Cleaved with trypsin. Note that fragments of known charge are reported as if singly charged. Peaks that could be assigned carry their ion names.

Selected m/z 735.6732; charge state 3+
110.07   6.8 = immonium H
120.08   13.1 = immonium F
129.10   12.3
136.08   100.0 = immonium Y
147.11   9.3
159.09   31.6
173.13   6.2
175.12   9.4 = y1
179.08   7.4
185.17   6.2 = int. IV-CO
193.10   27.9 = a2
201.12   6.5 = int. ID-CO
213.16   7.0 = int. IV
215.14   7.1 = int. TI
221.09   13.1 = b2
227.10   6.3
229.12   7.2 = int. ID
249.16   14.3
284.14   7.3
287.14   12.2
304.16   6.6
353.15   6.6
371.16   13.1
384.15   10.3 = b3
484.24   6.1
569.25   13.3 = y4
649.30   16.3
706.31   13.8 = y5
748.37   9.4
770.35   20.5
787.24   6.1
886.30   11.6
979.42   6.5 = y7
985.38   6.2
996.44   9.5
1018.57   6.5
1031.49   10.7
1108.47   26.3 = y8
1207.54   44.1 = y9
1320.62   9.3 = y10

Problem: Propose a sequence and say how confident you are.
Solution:
  GYYIDATTIVEC[+57.0215]LHSFC[+57.0215]R | almost certain

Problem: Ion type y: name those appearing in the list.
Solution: y1, y4, y5, y7, y8, y9 and y10.

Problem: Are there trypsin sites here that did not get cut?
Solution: No missed sites.

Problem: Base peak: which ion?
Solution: m/z 136.08 is due to immonium Y, that is, the immonium ion of tyrosine.